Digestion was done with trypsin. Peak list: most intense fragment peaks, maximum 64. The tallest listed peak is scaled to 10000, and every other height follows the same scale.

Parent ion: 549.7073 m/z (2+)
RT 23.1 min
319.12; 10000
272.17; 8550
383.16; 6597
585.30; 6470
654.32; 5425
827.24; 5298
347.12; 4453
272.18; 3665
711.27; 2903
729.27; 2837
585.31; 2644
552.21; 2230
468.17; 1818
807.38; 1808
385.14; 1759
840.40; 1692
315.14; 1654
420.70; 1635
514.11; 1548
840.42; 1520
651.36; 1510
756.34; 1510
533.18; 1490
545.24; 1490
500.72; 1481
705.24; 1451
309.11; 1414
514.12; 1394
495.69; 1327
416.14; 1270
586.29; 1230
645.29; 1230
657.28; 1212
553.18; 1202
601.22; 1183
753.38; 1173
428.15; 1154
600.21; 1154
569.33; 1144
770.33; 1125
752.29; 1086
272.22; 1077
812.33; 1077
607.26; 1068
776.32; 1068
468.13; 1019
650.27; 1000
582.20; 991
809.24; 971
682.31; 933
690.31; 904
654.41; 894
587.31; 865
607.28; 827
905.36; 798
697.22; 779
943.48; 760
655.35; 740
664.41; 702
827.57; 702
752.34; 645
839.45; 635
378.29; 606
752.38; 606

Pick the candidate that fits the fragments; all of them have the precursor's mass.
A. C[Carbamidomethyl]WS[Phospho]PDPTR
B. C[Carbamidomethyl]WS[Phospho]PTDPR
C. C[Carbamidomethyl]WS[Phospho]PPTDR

The answer is C[Carbamidomethyl]WS[Phospho]PTDPR, option B. The b and y ion matches total 4 for A, 6 for B and 4 for C.

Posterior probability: 98%
Peak assignments: a2 319.12; y2 272.17; y5 585.30; y6-H3PO4 654.32; b6 827.24; b2 347.12; b6-H3PO4 729.27; y7-H3PO4 840.40; y7-H3PO4++ 420.70; b3 514.11; p-H3PO4++ 500.72; b3-H3PO4 416.14; y6 752.29; b6-H2O 809.24